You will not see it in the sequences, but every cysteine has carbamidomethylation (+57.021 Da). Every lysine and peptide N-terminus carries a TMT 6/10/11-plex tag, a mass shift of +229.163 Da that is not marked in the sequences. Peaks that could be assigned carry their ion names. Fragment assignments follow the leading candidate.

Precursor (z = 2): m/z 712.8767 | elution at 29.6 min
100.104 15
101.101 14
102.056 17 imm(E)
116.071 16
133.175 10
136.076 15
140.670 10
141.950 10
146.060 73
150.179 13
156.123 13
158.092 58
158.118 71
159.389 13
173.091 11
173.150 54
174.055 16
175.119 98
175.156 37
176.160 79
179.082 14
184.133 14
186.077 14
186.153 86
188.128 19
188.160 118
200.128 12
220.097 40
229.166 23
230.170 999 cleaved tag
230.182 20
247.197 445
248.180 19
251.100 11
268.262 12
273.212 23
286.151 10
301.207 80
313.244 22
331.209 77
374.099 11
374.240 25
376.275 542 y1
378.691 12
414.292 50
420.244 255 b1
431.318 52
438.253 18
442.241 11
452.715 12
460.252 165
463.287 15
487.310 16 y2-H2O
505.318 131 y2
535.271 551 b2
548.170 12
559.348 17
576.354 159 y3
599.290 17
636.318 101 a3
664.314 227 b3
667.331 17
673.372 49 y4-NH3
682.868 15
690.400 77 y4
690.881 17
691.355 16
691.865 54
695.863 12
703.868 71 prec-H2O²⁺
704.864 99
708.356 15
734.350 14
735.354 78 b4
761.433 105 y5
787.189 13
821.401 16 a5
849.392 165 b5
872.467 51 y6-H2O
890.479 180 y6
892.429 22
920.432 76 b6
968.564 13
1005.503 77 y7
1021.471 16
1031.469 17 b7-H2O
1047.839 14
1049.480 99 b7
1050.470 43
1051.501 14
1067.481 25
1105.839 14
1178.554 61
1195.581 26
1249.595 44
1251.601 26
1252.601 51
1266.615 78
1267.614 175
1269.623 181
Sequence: W(kyn)DEANAEK (0.90)
Mass error: +2.8 ppm
Matched intensity: 56%
Cleavages seen: 7 of 7
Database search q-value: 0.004
Order not fixed by the main ion series: none

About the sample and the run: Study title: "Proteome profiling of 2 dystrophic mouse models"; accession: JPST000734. The sample analysed here came from Mus musculus. Conditions of this sample: strain: C57BL/6 background; material: tibialis anterior muscle; health: mixed: healthy and Duchenne muscular dystrophy models; time: 80 weeks of age; multiplexed genotypes: wild type, mdx, mdx52 (3 mice each); fraction: IEF fraction 26. Cleavage enzyme: trypsin. Mass spectrometer: Q Exactive. Fragmentation method: HCD.